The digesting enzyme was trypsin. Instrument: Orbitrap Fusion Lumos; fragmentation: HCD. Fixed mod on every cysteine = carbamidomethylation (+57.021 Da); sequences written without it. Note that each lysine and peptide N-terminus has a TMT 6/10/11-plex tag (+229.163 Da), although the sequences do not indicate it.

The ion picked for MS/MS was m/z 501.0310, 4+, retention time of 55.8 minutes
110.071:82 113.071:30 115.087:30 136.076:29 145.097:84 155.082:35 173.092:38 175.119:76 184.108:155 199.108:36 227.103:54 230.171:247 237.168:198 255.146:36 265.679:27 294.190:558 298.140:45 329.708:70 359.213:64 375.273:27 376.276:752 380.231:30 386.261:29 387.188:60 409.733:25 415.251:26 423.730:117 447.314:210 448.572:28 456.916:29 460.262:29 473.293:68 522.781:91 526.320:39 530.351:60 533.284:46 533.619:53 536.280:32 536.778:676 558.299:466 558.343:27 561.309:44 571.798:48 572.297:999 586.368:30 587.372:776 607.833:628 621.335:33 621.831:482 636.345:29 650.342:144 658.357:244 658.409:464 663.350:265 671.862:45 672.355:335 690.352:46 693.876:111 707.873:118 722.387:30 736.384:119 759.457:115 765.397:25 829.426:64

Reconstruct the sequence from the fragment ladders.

Taking the precursor at m/z 501.0310 with its charge of 4+, we get a neutral mass of 2000.095 Da.

y ladder, read from the C-terminal end, beginning with water plus a proton (19.018):
y1 376.276: +357.258 = K(+229.16)
y2 447.314: +71.038 = A
y3 530.351: +83.037 = T(-18.01)
y4 587.372: +57.021 = G
y5 658.409: +71.037 = A
y6 759.457: +101.048 = T
Interval from the last y ion to the full peptide (MH+): 1241.65 = residues not identified by this step

The b ions, taken from the N-terminus, build up from a proton (1.007):
b1 359.213: +358.206 = E with the terminal +229.16
b2 460.262: +101.049 = T
b3 561.309: +101.047 = T
b4 690.352: +129.043 = E

Between the cleavages of b 690.352 and y 759.457, by the precursor mass: 552.30 = residues not identified by this step

Combined: ETTE[gap 552.30]TAGT[Dehydrated]AK. These steps give only the mass of each gap.

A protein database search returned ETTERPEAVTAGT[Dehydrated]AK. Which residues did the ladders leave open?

Gap 552.30 -> RPEAV (552.302)
The peptide's calculated mass is 2000.094 Da.

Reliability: fairly high, 90%
Identified fragments: 376.276: y1, 447.314: y2, 530.351: y3, 265.679: y3²⁺, 587.372: y4, 294.190: y4²⁺, 658.409: y5, 329.708: y5²⁺, 759.457: y6, 380.231: y6²⁺, 359.213: b1, 460.262: b2, 561.309: b3, 690.352: b4, 423.730: b5²⁺, 536.778: b7²⁺, 572.297: b8²⁺, 621.831: b9²⁺, 672.355: b10²⁺, 707.873: b11²⁺, 736.384: b12²⁺, 829.426: b5-NH3, 663.350: b10-H2O²⁺, 145.097: int TA-CO, 155.082: int T[Dehydrated]A, 173.092: int TA, 199.108: int PE-CO, 227.103: int PE, 298.140: int PEA, 230.171: whole tag